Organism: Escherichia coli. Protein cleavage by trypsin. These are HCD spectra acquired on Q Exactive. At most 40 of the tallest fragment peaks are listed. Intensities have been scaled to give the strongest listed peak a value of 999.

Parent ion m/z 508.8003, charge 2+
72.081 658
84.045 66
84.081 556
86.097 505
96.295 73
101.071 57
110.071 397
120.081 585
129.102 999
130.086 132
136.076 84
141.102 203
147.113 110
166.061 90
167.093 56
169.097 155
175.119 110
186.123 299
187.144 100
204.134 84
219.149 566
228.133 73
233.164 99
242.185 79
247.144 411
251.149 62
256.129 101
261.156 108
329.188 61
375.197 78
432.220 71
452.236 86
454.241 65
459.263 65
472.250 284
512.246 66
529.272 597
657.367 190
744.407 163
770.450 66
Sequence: VFIK(cam)PGNGK [60%]; alternatively anything else [40%]
Labelled peaks:
129.102: y1-H2O+
72.081: imm V
120.081: imm F
219.149: a2+
84.081: imm K-NH3
86.097: imm L/I
247.144: b2+
186.123: y2-H2O+
472.250: y5+
657.367: y6+
130.086: y1-NH3+
147.113: y1+
204.134: y2+
375.197: y4+
770.450: y7+
454.241: int K(cam)PGN
459.263: y8++
329.188: y6++